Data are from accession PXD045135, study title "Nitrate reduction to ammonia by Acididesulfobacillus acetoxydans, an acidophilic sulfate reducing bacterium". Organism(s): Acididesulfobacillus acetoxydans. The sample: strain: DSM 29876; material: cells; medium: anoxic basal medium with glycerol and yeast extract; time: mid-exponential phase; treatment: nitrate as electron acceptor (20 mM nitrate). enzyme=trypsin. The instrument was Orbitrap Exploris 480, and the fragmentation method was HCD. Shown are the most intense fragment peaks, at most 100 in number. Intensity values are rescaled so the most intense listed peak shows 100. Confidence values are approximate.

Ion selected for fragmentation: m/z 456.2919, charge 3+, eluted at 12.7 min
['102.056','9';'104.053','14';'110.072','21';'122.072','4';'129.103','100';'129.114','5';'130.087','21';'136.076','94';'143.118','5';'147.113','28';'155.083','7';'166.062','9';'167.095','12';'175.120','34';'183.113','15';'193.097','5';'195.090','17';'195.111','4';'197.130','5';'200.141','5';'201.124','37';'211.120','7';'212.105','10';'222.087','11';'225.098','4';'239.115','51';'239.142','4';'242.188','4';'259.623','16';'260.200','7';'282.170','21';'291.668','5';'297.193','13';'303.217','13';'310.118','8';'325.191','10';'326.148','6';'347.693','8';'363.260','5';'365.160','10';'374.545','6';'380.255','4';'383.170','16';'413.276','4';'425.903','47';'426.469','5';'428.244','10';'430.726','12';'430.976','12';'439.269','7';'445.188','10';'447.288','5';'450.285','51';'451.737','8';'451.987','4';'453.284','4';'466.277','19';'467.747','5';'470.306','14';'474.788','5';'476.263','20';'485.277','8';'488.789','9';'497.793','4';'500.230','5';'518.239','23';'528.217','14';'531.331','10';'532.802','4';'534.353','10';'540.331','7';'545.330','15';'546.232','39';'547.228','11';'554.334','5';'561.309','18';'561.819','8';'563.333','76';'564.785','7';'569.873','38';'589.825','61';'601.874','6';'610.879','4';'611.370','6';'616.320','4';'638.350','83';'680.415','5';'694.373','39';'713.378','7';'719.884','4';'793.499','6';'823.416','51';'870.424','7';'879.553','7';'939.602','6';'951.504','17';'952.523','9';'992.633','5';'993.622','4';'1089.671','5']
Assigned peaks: 102.056 = a1, 129.103 = y1-H2O, 129.114 = imm. R, 130.087 = y1-NH3, 147.113 = y1, 201.124 = a2, 242.188 = y2-H2O, 260.200 = y2, 363.260 = y6²⁺, 413.276 = y11³⁺, 428.244 = b4, 450.285 = parent-H2O³⁺, 470.306 = y8²⁺, 488.789 = b9-H2O²⁺, 497.793 = b9²⁺, 534.353 = y9²⁺, 545.330 = b10-H2O²⁺, 554.334 = b10²⁺, 569.873 = y10²⁺, 601.874 = b11-H2O²⁺, 610.879 = b11²⁺, 939.602 = y8
Peptide: EVAKVDRPVLLK
Assignment confidence: strong
Competing matches: nothing close
Modified residues: none | Elemental formula: C62H111N17O17 | Monoisotopic mass: 1365.8344 Da | Precursor mass error: +14.2 ppm | Explained intensity: 25% | Backbone bonds with an ion: 8 of 11 | Protein match: 3-deoxy-8-phosphooctulonate synthase/3-deoxy-7-phosphoheptulonate synthase (DEACI_2591, A0A8S0WZM3) | Measured neutral mass: 1365.854 Da
Probable second peptide in the scan: THSGYPGGLKEMPYKR (4+, m/z 455.99): 175.120 = y1, 239.115 = b2, 303.217 = y2, 326.148 = b3, 383.170 = b4, 466.277 = y3, 546.232 = b5, 563.333 = y4, 694.373 = y5, 823.416 = y6